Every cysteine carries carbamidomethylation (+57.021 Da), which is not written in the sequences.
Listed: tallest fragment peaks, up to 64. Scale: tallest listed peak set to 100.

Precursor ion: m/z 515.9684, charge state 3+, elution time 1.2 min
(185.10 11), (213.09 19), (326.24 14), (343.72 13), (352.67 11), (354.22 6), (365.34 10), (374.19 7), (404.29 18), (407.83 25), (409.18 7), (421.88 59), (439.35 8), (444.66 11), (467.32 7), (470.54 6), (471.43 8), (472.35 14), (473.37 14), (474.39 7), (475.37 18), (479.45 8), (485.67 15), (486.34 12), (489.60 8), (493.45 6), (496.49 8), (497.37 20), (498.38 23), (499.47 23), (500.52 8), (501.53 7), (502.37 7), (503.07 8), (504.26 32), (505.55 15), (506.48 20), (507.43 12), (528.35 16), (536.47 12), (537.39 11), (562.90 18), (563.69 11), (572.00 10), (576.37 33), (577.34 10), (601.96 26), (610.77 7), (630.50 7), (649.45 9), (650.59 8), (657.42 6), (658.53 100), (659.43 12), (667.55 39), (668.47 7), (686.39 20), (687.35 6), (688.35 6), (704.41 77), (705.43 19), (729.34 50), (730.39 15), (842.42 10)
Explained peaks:
326.24 b3
352.67 y7^2
365.34 b7^2
404.29 y4
409.18 y8^2
421.88 b8^2
475.37 y5
502.37 a5
536.47 b10^2
562.90 b11-H2O^2
572.00 b11^2
576.37 y6
577.34 y6+i
610.77 y12^2
658.53 b6 or y13-H2O^2
667.55 y13^2
704.41 y7
705.43 y7+i
729.34 b7
730.39 b7+i
ID: VLLFGQAIQTAGTVK (confident, 99%)
PTMs: none; Molecular formula: C71H120N18O20; Monoisotopic mass: 1544.8926 Da; Matched intensity: 50%; Backbone bonds with an ion: 7 of 14; Neutral mass: 1544.883 Da

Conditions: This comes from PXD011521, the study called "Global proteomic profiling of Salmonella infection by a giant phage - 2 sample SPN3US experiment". Enzyme used for proteolysis: trypsin. The instrument was LTQ Orbitrap Velos. Expect fragment mass errors of up to 0.5 m/z.